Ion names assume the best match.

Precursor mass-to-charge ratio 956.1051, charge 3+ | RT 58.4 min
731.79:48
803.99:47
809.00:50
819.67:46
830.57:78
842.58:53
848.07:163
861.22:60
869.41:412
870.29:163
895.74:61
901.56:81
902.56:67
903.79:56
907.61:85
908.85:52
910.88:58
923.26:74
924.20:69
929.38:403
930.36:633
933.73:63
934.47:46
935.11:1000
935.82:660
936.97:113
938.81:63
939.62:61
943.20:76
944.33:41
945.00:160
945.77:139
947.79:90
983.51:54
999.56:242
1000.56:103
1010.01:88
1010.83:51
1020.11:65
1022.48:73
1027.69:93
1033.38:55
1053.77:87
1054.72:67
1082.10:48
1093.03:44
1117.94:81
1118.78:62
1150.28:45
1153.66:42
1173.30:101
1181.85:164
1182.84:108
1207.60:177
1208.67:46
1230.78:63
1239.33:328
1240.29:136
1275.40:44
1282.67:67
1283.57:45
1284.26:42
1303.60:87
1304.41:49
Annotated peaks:
869.41: y21^3
999.56: y8
1000.56: y8 M+1
1010.01: y16^2
1053.77: y17^2
1117.94: y18^2
1181.85: y19^2
1239.33: y20^2
Peptide: FNKDQQSAFYEILNM[+15.9949]PNLNEEQR with a sodium ion in place of a proton (+21.982 Da); the site is not settled, probability 90%
From protein: Immunoglobulin G-binding protein A (spa, P38507); Position in protein: 100-122; Taxon: Staphylococcus aureus; Observed mass: 2865.293 Da

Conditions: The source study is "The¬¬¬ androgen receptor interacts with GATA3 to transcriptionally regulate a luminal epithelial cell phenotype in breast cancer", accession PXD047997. This one is from Homo sapiens. The study identifies endogenous androgen receptor (AR) interacting chromatin-bound proteins in estrogen receptor positive (ZR-75-1, T-47D) and negative (MDA-MB-453, MFM-223) breast cancer cell lines using RIME, with AR immunoprecipitation compared against IgG negative controls in three biological replicates. GATA3 was followed up as an AR co-regulator. Sample conditions: material: breast cancer cell line chromatin; extract: chromatin immunoprecipitation (RIME). The peptides come from proteins digested with trypsin. Acquisition details: instrument LTQ Orbitrap Velos, fragmentation CID. Fragment masses are of low resolution, good to about 0.5 m/z.